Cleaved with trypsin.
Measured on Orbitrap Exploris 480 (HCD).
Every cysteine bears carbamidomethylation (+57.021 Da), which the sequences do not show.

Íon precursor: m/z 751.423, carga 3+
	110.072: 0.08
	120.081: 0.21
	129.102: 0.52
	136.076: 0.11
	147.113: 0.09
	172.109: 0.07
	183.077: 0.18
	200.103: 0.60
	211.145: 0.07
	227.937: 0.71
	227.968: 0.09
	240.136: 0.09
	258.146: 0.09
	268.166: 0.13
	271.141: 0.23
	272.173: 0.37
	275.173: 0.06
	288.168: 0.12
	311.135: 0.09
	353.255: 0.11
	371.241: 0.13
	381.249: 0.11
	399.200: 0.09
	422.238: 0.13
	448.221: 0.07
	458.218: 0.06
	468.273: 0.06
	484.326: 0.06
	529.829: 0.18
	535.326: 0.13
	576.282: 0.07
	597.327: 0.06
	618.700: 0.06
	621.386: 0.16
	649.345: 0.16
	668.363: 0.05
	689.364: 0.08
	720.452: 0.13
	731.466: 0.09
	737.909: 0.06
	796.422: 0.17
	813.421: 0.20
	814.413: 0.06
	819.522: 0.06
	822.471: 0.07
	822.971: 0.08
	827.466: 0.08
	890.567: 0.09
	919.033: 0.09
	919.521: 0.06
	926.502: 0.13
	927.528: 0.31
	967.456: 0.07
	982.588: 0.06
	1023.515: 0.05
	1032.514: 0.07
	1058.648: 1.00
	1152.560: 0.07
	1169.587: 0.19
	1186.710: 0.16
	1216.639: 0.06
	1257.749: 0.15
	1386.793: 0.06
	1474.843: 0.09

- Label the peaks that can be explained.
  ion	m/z
y2 +PR	272.173
y3 +V	371.241
y4 +L	484.326
y5 +H	621.386
y6 +V	720.452
y7 +V	819.522
y8 +A	890.567
y10 +PA	1058.648
y10^2	529.829
y11 +Q	1186.710
y12 +A	1257.749
y13 +E	1386.793
y16^2 +GLS	822.471
y18^2 +PL	927.528
b2 +AQ	200.103
b3 +A	271.141
b4 +Q	399.200
b2-NH3	183.077
a2	172.109
internal PL	211.145
internal PAA	240.136
internal GLS	258.146
internal PLG	268.166
internal PLGL	381.249
internal PLGLSE	597.327
H immonium	110.072
y16^2 M+1	822.971

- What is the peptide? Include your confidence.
  AQAQPLGLSEAQPAAVVHLVPR (confidence 99%)

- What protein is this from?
  Protein PML (Pml, G5BRF9, Heterocephalus glaber), residues 424 to 445.

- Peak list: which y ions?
  y2, y3, y4, y5, y6, y7, y8, y10, y11, y12, y13, y16 and y18.